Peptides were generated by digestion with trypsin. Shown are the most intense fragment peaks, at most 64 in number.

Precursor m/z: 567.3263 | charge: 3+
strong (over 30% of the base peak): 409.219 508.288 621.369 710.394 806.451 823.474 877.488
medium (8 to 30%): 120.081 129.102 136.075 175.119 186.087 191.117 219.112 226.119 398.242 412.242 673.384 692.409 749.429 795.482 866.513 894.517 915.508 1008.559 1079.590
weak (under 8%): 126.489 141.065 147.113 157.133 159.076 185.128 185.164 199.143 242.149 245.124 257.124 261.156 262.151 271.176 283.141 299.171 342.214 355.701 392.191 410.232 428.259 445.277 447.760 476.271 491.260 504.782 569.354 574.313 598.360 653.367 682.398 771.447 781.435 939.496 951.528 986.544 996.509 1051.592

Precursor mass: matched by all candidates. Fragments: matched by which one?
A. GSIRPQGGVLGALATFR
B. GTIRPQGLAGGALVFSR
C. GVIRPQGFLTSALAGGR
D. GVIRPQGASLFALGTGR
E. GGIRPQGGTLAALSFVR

Choose B, GTIRPQGLAGGALVFSR.

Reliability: 0.99
Peak identities: 120.081 [immonium F] | 141.065 [b2-H2O] | 157.133 [int LA-CO] | 159.076 [b2] | 175.119 [y1] | 185.128 [int LA] | 186.087 [int QG] | 226.119 [int PQ] | 242.149 [int GLA] | 245.124 [y2-NH3] | 257.124 [int AGGA] | 262.151 [y2] | 283.141 [int PQG] | 299.171 [int QGL] | 355.701 [b7++] | 392.191 [y3-NH3] | 409.219 [y3] | 412.242 [b8++] | 428.259 [b4] | 447.760 [b9++] | 476.271 [b10++] | 491.260 [y4-NH3] | 504.782 [b11++] | 508.288 [y4] | 621.369 [y5] | 653.367 [b6] | 682.398 [a7] | 692.409 [y6] | 710.394 [b7] | 749.429 [y7] | 771.447 [y15++] | 795.482 [a8] | 806.451 [y8] | 823.474 [b8] | 866.513 [a9] | 877.488 [y9] | 894.517 [b9] | 951.528 [b10] | 1008.559 [b11] | 1079.590 [b12]
Apparently also in the isolation window: FAELVELGQK (2+), giving 147.113 [y1] | 219.112 [b2] | 445.277 [y4] | 673.384 [y6] | 915.508 [y8] | 986.544 [y9]